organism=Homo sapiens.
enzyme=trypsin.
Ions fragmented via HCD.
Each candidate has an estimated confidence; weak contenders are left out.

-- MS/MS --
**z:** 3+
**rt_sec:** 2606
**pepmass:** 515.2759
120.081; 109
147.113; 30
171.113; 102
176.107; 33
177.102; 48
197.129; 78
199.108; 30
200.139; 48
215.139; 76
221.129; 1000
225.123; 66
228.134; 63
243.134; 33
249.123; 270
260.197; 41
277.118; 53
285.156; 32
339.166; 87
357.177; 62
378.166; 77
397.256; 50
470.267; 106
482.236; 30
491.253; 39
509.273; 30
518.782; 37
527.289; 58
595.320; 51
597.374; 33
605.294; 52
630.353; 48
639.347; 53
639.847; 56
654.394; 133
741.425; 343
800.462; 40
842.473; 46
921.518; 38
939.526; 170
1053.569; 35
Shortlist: {"TFQ(+0.98)INPTSGSLHLK": "confident"}
Mods: deamidation on Q3 | Chemical formula: C69H110N18O22 | Monoisotopic mass: 1542.8042 Da | Intensity explained: 85% | Bonds covered: 11 of 13 | Protein match: Protocadherin beta-7 (PCDHB7, Q9Y5E2) | Residues: 291-304 | Organism: Homo sapiens | Observed mass: 1542.806 Da | Order not shown by the fragments: T1-F2, S10-L11
Peaks accounted for:
mz,ion
120.08,immonium F
147.11,y1
171.11,int. PT-CO
199.11,int. PT
200.14,int. IN-CO
215.14,int. Q(+0.98)I-CO
221.13,a2
228.13,int. IN
243.13,int. Q(+0.98)I
249.12,b2
260.20,y2
277.12,int. FQ(+0.98)
357.18,int. Q(+0.98)IN
378.17,b3
397.26,y3
470.27,y9(2+)
491.25,b4
509.27,precursor-H2O(3+)
527.29,y10(2+)
597.37,y5
605.29,b5
639.35,y12-H2O(2+)
639.85,y12-H2O(2+)+i
654.39,y6
741.43,y7
842.47,y8
921.52,y9-H2O
939.53,y9
1053.57,y10